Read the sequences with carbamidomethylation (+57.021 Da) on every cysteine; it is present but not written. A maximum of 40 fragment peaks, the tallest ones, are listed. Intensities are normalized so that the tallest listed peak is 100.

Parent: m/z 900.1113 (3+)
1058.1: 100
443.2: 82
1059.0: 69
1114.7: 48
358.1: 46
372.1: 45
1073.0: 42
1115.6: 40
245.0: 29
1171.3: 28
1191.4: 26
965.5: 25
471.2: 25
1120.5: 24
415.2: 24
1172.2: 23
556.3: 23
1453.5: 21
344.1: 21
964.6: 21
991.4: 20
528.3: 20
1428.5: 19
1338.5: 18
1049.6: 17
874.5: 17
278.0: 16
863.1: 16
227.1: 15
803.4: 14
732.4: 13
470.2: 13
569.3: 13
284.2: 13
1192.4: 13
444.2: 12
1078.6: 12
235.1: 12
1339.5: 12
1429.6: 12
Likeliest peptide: EDILIGESADNIHDVITDLDEIMK
P(correct): 90%
Runners-up: none found
PTMs: none
Molecular formula: C115H188N28O44S
Monoisotopic mass: 2697.3055 Da
Precursor error: +2.4 ppm
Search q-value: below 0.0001
Protein match: DNA-directed RNA polymerase subunit beta' (rpoC, D6GQ34)
Position in protein: 1192-1215
Organism: Filifactor alocis
Residues the ladder does not order: E1-D2, G6-I12, H13-I22, M23-K24
Explained peaks:
1058.1: 100 y(19) 2+
443.2: 82 a(4)
1059.0: 69 none
1114.7: 48 y(20) 2+
358.1: 46 b(3)
372.1: 45 none
1073.0: 42 none
1115.6: 40 none
245.0: 29 b(2)
1171.3: 28 y(21) 2+
1191.4: 26 none
965.5: 25 none
471.2: 25 b(4)
1120.5: 24 none
415.2: 24 none
1172.2: 23 none
556.3: 23 a(5)
1453.5: 21 none
344.1: 21 none
964.6: 21 none
991.4: 20 none
528.3: 20 none
1428.5: 19 y(12)
1338.5: 18 none
1049.6: 17 none
874.5: 17 none
278.0: 16 y(2)
863.1: 16 none
227.1: 15 none
803.4: 14 none
732.4: 13 none
470.2: 13 none
569.3: 13 none
284.2: 13 none
1192.4: 13 none
444.2: 12 none
1078.6: 12 none
235.1: 12 none
1339.5: 12 none
1429.6: 12 y(12) isotope

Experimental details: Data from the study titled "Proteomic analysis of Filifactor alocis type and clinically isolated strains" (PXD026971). Taxon: Filifactor alocis. Recorded for this sample: material: cells; medium: fastidious anaerobe agar; time: 3 days; extract: tryptic digest (PreOmics iST). Proteolysis: trypsin. Fragment spectra were generated by HCD and measured on Orbitrap Fusion. Fragment tolerance: 0.5 m/z.